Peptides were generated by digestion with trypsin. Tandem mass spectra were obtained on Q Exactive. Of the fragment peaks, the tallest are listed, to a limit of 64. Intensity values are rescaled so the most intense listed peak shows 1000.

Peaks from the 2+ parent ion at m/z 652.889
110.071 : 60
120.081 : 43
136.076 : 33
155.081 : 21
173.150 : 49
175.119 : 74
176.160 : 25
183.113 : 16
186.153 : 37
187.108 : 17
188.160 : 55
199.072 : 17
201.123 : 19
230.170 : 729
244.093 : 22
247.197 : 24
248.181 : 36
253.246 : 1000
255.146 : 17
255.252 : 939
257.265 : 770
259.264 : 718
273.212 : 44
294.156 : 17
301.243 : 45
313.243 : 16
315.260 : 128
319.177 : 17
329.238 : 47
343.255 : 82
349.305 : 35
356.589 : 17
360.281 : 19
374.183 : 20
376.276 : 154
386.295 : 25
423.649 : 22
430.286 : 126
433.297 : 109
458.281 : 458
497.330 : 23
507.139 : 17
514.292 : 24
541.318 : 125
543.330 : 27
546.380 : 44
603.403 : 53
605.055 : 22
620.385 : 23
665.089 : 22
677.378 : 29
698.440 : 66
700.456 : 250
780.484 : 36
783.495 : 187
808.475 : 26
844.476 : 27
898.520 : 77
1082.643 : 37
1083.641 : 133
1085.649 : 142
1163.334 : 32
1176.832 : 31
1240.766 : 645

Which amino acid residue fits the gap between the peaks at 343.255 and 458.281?
Gap of 115.026 observed, consistent with residue mass 115.027 for aspartate (D).

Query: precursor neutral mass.
From (m/z − 1.00728) × 2 we get 1303.763 Da.

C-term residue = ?
Lysine, symbol K.

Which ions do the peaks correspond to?
y1 = 376.276, y2 = 433.297, y3 = 546.380, y4 = 603.403, y5 = 700.456, b1 = 343.255, b2 = 458.281, y6-CH4SO = 783.495, y7-CH4SO = 898.520, b3-CH4SO = 541.318, b6-CH4SO = 808.475, a1 = 315.260, a2 = 430.286, intact tag = 230.170

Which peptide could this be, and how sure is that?
(tmt)-LDM(ox)PGLGK(tmt), high, 99%